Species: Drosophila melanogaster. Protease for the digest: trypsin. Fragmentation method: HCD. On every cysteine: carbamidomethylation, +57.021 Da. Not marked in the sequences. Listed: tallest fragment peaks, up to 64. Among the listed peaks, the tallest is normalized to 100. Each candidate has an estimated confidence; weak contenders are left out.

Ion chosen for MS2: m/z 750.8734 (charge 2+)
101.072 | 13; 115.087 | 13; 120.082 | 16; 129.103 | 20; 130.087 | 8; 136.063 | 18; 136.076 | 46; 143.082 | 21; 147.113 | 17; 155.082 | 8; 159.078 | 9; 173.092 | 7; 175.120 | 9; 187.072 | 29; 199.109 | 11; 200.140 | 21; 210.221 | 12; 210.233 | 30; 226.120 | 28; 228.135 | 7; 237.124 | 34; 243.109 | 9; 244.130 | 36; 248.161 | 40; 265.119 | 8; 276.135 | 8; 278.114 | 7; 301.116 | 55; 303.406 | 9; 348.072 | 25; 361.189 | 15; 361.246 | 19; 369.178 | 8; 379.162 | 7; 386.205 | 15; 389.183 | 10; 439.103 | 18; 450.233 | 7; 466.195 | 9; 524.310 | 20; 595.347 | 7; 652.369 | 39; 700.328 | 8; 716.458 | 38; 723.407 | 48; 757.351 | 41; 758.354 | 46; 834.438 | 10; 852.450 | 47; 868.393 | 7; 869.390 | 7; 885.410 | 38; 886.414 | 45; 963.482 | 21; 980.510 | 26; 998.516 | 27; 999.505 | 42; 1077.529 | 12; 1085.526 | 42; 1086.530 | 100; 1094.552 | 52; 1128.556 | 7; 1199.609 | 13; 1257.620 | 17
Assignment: AATYNQEAGAYITK
Probability correct: 0.99
Monoisotopic mass: 1499.7256 Da; Matched intensity: 40%; Cleavages seen: 12 of 13; Cleavage: one end was not made by the enzyme; Residues whose order the peaks leave open: none
Peaks accounted for: immonium Q 101.072; a2 115.087; y1-H2O 129.103; y1-NH3 130.087; immonium Y 136.076; b2 143.082; y1 147.113; b3-H2O 226.120; b3 244.130; y2 248.161; y3 361.246; int TYN 379.162; b4-H2O 389.183; y4 524.310; y5 595.347; y6 652.369; y7 723.407; y8-H2O 834.438; y8 852.450; y9-NH3 963.482; y9 980.510; y10-NH3 1077.529; y10 1094.552; y11 1257.620